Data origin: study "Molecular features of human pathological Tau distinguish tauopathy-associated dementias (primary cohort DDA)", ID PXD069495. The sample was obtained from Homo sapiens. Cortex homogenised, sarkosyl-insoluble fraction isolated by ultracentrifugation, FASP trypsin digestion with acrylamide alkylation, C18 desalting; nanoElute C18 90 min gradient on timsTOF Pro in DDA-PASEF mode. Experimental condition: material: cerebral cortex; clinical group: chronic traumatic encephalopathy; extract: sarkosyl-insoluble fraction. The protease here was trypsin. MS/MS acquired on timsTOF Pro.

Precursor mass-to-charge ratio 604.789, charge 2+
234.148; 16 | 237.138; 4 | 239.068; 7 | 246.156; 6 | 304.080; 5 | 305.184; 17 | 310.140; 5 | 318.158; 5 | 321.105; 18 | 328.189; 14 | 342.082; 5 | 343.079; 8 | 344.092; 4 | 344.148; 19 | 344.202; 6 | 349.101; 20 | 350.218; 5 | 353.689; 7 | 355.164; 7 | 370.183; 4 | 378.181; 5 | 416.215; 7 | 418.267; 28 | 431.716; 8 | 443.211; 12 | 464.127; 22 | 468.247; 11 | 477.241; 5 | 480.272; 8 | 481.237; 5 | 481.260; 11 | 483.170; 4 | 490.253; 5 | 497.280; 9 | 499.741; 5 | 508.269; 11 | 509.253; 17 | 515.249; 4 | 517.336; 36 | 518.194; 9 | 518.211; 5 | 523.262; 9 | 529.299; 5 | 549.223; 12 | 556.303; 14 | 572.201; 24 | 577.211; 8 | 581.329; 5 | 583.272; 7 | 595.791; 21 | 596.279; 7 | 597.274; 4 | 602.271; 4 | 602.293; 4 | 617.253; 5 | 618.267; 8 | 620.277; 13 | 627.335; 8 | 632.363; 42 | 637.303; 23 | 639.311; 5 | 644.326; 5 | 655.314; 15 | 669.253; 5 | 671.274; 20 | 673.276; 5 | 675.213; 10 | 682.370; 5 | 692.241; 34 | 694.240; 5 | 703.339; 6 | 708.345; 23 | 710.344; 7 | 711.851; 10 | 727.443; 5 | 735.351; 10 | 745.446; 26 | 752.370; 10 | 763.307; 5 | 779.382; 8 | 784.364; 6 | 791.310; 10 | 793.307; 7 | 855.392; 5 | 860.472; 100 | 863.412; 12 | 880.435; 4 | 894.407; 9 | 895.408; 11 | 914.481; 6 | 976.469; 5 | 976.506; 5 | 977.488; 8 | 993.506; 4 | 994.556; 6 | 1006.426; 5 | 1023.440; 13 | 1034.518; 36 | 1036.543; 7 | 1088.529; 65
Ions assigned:
| m/z | ion |
|---|---|
| 234.15 | y2 +SK |
| 305.18 | y3 +A |
| 418.27 | y4 +L |
| 517.34 | y5 +V |
| 632.36 | y6 +D |
| 745.45 | y7 +L |
| 860.47 | y8 +D |
| 1034.52 | y9 +C[Propionamide] |
| 349.10 | b2 +C[Propionamide]C[Propionamide] |
| 464.13 | b3 +D |
| 577.21 | b4 +L |
| 692.24 | b5 +D |
| 791.31 | b6 +V |
| 727.44 | y7-H2O |
| 509.25 | y9-NH3++ |
| 321.11 | a2 |
| 595.79 | precursor-H2O++ |
| 596.28 | precursor-NH3++ |
| 328.19 | internal LDV |
| 344.15 | internal DLD |
| 443.21 | internal DLDV |
| 518.19 | internal C[Propionamide]DLD |
Peptide call: C[Propionamide]C[Propionamide]DLDVLASK (very strong)
PTMs: propionamide on C1 and propionamide on C2
Monoisotopic mass: 1207.5577 Da
Cleavages seen: 8 of 9
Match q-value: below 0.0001
Protein: Propionyl-CoA carboxylase beta chain, mitochondrial (PCCB, P05166)
Protein positions: 516-525
Species: Homo sapiens
Precursor neutral mass: 1207.563 Da
Termini: one end was not made by the enzyme
Residues the ladder does not order: S9-K10